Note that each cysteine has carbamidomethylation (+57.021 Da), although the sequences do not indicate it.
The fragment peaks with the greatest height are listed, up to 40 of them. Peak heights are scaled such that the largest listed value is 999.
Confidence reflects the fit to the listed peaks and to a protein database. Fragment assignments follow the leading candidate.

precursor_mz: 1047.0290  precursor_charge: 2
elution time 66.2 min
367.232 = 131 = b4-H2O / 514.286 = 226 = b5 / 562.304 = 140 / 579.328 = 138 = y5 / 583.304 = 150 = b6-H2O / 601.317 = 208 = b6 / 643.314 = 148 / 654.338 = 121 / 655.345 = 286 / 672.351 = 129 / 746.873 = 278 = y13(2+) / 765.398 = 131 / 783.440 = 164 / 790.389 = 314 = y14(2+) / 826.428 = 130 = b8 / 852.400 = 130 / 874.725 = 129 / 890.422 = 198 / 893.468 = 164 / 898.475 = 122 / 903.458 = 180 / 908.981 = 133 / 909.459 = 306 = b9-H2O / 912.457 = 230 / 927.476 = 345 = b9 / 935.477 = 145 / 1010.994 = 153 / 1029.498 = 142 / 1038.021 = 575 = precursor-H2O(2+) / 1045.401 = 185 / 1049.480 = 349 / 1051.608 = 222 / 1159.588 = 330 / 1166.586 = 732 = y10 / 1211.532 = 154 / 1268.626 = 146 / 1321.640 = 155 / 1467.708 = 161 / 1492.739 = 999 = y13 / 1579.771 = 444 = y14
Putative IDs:
1) AISLESPQTPFDEVGSFLR	90%
Calculated monoisotopic mass: 2092.0477 Da
Intensity explained: 52%
Cleavages seen: 5 of 18
Neutral mass: 2092.043 Da
Order not fixed by the main ion series: A1-E5, P7-Q8, P10-V14, G15-R19

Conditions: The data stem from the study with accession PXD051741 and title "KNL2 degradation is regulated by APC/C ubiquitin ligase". The sample analysed here came from Arabidopsis thaliana. Conditions of this sample: extract: IgG bead affinity purification, in-gel tryptic digest. The proteins underwent trypsin digestion. Acquisition instrument: maXis.